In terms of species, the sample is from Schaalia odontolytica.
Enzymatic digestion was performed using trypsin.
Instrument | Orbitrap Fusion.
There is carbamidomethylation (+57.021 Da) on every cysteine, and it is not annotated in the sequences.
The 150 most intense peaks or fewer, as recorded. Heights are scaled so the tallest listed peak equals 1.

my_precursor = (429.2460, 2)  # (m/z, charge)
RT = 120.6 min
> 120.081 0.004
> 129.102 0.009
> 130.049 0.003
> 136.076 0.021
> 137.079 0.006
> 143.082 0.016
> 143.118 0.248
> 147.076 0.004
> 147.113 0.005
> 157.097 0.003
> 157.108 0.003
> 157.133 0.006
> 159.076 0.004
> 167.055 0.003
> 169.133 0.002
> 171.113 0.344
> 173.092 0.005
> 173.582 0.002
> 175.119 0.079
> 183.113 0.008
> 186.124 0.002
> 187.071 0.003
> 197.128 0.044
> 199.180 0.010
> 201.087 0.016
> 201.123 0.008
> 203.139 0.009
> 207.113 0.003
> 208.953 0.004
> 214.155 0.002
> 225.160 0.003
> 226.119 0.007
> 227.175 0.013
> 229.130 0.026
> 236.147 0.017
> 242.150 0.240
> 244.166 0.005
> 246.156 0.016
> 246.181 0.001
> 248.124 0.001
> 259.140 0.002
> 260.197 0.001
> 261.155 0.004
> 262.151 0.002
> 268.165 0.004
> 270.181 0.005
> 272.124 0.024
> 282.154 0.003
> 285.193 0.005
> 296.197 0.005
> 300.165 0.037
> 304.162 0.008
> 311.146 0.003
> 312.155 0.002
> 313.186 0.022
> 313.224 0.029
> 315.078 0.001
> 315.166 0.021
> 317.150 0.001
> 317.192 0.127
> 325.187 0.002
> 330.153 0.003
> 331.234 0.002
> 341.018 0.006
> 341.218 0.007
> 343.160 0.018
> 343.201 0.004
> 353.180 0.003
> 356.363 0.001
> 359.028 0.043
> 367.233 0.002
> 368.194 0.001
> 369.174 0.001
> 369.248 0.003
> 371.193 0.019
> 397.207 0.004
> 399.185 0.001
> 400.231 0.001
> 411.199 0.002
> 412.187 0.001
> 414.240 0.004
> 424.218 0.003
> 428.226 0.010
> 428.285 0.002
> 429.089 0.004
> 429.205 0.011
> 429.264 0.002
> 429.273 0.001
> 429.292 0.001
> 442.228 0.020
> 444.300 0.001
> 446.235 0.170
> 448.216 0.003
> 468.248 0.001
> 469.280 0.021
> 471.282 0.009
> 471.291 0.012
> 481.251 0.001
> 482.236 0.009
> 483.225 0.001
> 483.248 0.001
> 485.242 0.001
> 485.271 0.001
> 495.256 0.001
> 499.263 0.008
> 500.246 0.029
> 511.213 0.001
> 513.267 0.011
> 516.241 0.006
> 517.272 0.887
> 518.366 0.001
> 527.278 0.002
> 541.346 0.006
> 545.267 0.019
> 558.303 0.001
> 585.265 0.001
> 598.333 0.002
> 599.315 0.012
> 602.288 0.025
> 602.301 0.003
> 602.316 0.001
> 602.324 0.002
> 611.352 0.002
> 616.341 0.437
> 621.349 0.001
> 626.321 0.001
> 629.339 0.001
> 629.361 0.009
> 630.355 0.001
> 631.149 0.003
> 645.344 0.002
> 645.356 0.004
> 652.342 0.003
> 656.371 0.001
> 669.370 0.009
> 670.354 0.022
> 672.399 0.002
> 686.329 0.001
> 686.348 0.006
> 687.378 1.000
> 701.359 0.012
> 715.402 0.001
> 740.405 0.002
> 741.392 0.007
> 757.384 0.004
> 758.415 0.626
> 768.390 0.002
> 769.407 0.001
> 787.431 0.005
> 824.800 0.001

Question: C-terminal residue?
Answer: Arginine (R)

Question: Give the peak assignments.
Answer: y1 +R (175.119), y2 +A (246.156), y3 +A (317.192), y4 +E (446.235), y5 +A (517.272), y5++ (259.140), y6 +V (616.341), y7 +A (687.378), y8 +A (758.415), b2 +VA (171.113), b3 +A (242.150), b4 +V (341.218), y1-H2O (157.108), y2-NH3 (229.130), y3-NH3 (300.165), y4-H2O (428.226), y5-H2O (499.263), y5-NH3 (500.246), y6-H2O (598.333), y6-NH3 (599.315), y7-H2O (669.370), y7-NH3 (670.354), y8-H2O (740.405), y8-NH3 (741.392), y8-NH3++ (371.193), a2 (143.118), a3 (214.155), a4 (313.224), internal-AA (143.082), internal-AE-CO (173.092), internal-AE (201.087), internal-AEA (272.124), internal-AAVA (313.186), internal-AEAA (343.160)

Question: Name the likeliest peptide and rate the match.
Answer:
#1 VAAVAEAAR	99%

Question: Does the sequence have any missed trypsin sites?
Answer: Zero missed sites.

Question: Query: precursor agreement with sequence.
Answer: Computed m/z 429.2456, giving +0.9 ppm error.

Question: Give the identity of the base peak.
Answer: That's y7 at m/z 687.378, in other words the last 7 residues (AVAEAAR), charge 1+.

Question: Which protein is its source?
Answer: Large ribosomal subunit protein uL18 (rplR, A0A6N2SFZ5), residues 109 to 117.